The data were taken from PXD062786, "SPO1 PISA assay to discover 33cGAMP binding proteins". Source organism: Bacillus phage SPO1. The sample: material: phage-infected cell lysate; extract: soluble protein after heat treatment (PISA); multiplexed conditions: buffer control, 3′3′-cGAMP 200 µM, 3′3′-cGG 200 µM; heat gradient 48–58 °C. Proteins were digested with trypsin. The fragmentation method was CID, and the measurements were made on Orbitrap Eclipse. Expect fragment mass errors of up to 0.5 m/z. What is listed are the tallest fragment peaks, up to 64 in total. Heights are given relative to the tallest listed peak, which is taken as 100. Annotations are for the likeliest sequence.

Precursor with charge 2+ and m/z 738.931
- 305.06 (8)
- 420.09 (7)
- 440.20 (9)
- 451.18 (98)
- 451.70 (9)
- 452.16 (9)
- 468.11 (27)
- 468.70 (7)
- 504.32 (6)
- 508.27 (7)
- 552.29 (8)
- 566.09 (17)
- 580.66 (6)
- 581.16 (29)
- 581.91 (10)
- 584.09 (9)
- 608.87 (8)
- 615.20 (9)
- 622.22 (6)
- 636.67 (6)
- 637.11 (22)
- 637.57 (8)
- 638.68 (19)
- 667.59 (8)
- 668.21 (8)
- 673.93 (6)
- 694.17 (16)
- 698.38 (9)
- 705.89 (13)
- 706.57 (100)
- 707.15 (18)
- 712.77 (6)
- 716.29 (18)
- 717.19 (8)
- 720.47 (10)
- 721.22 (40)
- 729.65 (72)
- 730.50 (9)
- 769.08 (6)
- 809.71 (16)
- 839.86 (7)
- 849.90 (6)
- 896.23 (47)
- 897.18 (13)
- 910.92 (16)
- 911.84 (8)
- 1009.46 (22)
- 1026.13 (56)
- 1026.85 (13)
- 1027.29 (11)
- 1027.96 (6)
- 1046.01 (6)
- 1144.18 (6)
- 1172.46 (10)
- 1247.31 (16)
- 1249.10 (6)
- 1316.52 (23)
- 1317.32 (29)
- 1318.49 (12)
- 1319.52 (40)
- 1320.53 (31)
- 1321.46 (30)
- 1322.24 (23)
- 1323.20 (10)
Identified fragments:
ion	m/z
y1 +K[TMTpro]	451.18
y2 +D	566.09
y3 +A	637.11
y6 +STA	896.23
y7 +I	1009.46
b1 +[TMTpro]-Y	468.11
b2 +I	581.16
b3 +S	668.21
b4 +T	769.08
b7 +AAD	1026.13
a1	440.20
precursor-H2O^2	729.65
y6 iso1	897.18
What it could be:
  [TMTpro]-YISTAADK[TMTpro], firm, 99%
Modified residues: a TMTpro tag on the N-terminus and a TMTpro tag on K8 | Calculated monoisotopic mass: 1475.8481 Da | Explained intensity: 37% | Bond coverage: 7 of 7 | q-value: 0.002 | Measured neutral mass: 1475.847 Da | Termini: one end was not made by the enzyme | Residues the ladder does not order: none